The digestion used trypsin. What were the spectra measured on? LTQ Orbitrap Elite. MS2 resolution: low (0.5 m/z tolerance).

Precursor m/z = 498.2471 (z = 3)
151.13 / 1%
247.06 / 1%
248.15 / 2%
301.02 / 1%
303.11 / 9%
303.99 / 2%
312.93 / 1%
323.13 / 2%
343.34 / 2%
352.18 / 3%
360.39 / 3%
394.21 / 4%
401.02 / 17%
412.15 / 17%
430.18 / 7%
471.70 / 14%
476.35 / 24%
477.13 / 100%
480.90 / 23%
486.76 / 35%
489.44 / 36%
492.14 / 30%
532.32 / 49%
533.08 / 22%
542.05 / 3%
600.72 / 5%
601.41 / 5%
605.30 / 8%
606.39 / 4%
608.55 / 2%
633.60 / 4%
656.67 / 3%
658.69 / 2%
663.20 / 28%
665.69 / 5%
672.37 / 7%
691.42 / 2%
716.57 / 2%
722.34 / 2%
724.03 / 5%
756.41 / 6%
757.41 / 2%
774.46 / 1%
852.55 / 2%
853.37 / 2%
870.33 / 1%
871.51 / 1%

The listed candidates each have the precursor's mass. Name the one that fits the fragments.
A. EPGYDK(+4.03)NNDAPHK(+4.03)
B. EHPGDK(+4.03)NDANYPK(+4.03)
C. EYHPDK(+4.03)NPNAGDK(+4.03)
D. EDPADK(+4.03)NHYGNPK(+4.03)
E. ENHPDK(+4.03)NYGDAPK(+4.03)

Select C (EYHPDK(+4.03)NPNAGDK(+4.03)). Count the b and y ions that match: 4 for A, 3 for B, 10 for C, 4 for D and 2 for E.

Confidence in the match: 99%
Ion assignments:
y6²⁺ 303.11
y7²⁺ 360.39
y4 394.21
y11³⁺ 401.02
b3-H2O 412.15
b3 430.18
prec-H2O³⁺ 492.14
y10²⁺ 532.32
y11²⁺ 600.72
y6 605.30
y6 13C 606.39
b12-H2O²⁺ or b12-NH3²⁺ 663.20
b6-H2O 756.41
b6-H2O 13C 757.41
b6 774.46